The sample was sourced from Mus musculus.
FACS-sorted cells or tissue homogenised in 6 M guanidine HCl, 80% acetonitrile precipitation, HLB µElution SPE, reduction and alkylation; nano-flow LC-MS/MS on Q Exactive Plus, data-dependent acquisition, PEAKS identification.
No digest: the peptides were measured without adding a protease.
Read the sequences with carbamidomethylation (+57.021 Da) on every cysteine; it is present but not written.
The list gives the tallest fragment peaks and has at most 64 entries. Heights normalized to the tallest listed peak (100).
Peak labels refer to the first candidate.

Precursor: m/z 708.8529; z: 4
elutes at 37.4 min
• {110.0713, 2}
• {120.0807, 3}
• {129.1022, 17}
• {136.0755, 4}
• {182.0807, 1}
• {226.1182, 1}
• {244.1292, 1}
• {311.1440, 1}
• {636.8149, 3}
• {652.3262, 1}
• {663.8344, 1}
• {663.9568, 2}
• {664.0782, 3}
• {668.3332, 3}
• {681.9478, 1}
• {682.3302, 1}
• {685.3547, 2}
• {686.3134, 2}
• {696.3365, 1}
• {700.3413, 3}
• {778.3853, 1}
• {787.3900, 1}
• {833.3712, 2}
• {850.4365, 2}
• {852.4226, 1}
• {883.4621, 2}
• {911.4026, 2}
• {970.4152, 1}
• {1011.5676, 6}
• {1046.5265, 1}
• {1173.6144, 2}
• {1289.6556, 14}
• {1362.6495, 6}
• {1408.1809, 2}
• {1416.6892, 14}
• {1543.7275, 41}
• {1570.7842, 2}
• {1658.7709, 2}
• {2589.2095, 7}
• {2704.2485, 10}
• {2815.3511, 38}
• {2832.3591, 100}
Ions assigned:
y1: 182.0807
y6: 686.3134
y7: 833.3712
y13: 1543.7275
y14: 1658.7709
y15++: 911.4026
y17+++: 696.3365
y21: 2589.2095
y22: 2704.2485
b2: 244.1292
b7: 883.4621
b8: 1011.5676
b10: 1289.6556
b14++: 850.4365
b2-H2O: 226.1182
b10-NH3++: 636.8149
b11-NH3++: 685.3547
parent++: 1416.6892
parent: 2832.3591
immonium H: 110.0713
immonium F: 120.0807
immonium Y: 136.0755
Call: KDFLKNHKYDPGQKYHFGKFGDY
Estimated confidence: 99%
Competing matches: none in contention
Modified residues: none
Monoisotopic mass: 2831.3820 Da
Precursor mass error: +0.2 ppm
Bond coverage: 11 of 22
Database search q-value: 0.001
Protein's organism: Mus musculus
Observed mass: 2831.382 Da